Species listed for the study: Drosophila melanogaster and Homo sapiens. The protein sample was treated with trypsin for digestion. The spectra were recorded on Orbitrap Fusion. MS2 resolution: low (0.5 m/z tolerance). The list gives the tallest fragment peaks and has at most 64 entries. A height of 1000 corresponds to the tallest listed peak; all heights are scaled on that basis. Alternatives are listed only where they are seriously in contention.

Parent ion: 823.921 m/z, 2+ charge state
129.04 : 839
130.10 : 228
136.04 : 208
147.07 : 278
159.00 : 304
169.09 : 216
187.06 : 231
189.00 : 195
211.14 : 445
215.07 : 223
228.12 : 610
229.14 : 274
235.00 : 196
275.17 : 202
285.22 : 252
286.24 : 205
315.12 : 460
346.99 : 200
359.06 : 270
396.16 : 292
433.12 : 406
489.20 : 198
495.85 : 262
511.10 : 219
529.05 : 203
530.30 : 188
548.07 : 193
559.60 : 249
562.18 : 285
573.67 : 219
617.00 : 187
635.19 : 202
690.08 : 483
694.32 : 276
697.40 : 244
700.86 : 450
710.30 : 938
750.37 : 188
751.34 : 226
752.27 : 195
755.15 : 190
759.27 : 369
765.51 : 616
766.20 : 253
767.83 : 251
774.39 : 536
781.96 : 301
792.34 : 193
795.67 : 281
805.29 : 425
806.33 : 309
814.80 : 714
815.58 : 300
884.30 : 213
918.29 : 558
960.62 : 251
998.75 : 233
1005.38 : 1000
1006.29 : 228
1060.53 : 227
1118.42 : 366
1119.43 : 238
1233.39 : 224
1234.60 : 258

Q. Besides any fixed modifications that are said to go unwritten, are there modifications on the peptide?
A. Nope.

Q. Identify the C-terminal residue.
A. Arginine, symbol R.

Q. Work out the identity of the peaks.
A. b(2) = 228.12 | b(3) = 315.12 | y(3)-NH3 = 359.06 | b(4)-H2O = 396.16 | y(4) = 433.12 | b(5)-H2O = 511.10 | b(5) = 529.05 | y(5) = 562.18 | y(6) = 690.08 | y(13)^2 = 710.30 | y(14)^2 = 774.39 | y(7) = 805.29 | precursor-H2O^2 = 814.80 | y(8) = 918.29 | y(9) = 1005.38 | y(9) iso1 = 1006.29 | y(10) = 1118.42 | y(10) iso1 = 1119.43 | y(11) = 1233.39

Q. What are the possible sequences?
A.
- VQSVDLSLDKEGNSR | 99%